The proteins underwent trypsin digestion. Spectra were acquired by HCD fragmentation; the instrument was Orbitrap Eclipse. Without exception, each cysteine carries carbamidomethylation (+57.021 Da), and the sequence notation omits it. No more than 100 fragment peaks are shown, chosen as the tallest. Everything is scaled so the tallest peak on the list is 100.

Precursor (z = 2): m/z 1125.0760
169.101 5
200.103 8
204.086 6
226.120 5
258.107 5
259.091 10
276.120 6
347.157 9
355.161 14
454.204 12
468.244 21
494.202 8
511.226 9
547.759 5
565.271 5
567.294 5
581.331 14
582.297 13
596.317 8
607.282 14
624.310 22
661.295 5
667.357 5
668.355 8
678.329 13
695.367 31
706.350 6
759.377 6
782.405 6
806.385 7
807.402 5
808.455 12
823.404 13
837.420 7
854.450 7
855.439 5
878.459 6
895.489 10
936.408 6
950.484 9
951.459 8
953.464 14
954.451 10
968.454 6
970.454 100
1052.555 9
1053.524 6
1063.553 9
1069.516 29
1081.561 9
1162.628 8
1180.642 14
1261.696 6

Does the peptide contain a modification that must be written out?
No modification to report.

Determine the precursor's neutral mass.
Applying (m/z − 1.00728) × 2 yields 2248.137 Da.

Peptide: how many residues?
Length: 20 residues.

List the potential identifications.
LNPQELLSWVVPNNQGIAQE, 99%

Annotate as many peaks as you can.
y2 276.120; y3 347.157; y7 759.377; y9 970.454; y10 1069.516; b5 582.297; b6 695.367; b7 808.455; b8 895.489; b9 1081.561; b10 1180.642; y2-18 258.107; y2-17 259.091; b5-17 565.271; b8-17 878.459; b9-18 1063.553; b10-18 1162.628; b11-18 1261.696; int AQ 200.103; int PQ 226.120; int PQE 355.161; int PNNQ 454.204; int PQEL 468.244; int PNNQG 511.226; int PQELL 581.331; int PNNQGI 624.310

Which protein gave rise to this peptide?
Reticulocalbin-2 (Rcn2, A0A8C2MB73), residues 282 to 301 (other genes whose proteins hold it: 1).

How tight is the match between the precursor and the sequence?
The m/z calculates to 1125.0817, so the error is -5.0 ppm.